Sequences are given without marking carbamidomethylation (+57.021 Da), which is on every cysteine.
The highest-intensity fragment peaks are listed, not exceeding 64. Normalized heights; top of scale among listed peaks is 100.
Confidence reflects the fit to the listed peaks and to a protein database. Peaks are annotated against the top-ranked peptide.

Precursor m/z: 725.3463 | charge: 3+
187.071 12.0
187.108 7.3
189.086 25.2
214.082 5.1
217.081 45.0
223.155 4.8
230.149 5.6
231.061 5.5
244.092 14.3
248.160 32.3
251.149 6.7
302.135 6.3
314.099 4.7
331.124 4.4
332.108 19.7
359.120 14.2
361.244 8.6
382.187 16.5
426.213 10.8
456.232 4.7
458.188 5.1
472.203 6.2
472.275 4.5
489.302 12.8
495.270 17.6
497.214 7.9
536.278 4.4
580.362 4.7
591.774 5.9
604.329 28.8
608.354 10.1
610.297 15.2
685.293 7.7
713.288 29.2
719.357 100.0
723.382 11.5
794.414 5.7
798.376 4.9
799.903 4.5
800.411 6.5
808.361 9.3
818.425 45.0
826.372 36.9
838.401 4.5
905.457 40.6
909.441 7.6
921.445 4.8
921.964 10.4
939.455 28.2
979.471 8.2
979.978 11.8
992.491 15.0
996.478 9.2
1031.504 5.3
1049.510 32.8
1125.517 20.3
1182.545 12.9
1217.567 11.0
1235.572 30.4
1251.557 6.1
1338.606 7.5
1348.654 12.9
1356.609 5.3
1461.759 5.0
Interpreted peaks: 248.16: y2, 361.24: y3, 489.30: y4, 604.33: y5, 719.36: y6, 818.43: y7, 905.46: y8, 992.49: y9, 1049.51: y10, 1235.57: y12, 1348.65: y13, 799.90: y15^2, 921.96: y17^2, 979.47: y18^2, 217.08: b2, 332.11: b3, 713.29: b6, 826.37: b7, 939.46: b8, 996.48: b9, 1125.52: b10, 1182.55: b11, 591.77: b11^2, 1356.61: b13, 230.15: y2-H2O, 472.28: y4-NH3, 800.41: y7-H2O, 1031.50: y10-H2O, 1217.57: y12-H2O, 314.10: b3-H2O, 808.36: b7-H2O, 921.45: b8-H2O, 1251.56: b12-H2O, 1338.61: b13-H2O, 189.09: a2, 685.29: a6, 798.38: a7, 187.07: internal-GE, 187.11: internal-SV, 223.16: internal-HL-CO, 231.06: internal-DD, 244.09: internal-DQ, 251.15: internal-HL, 302.14: internal-SVD, 331.12: internal-GEGS, 359.12: internal-DDQ, 382.19: internal-PFH, 458.19: internal-VDDQ, 472.20: internal-DDQI, 495.27: internal-PFHL, 497.21: internal-DPFH, 608.35: internal-PFHLI, 979.98: y18^2 13C
ID: TDDPFHLIGEGSSVDDQITK
Estimated probability: 99%
Modified residues: none | Elemental formula: C93H144N24O36 | Precursor error: -0.2 ppm | Share of listed intensity explained: 91% | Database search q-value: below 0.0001 | Organism: Chaetomium thermophilum | Neutral mass: 2173.017 Da | Order taken from the database: T1-D2, P4-F5, T19-K20

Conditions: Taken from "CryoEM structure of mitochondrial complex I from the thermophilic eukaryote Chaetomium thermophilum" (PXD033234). The sample originates from Thermochaetoides thermophila. Conditions of this sample: material: purified mitochondrial complex I. Protein cleavage by trypsin. For these measurements the instrument was Orbitrap Fusion Lumos and fragmentation was done by HCD.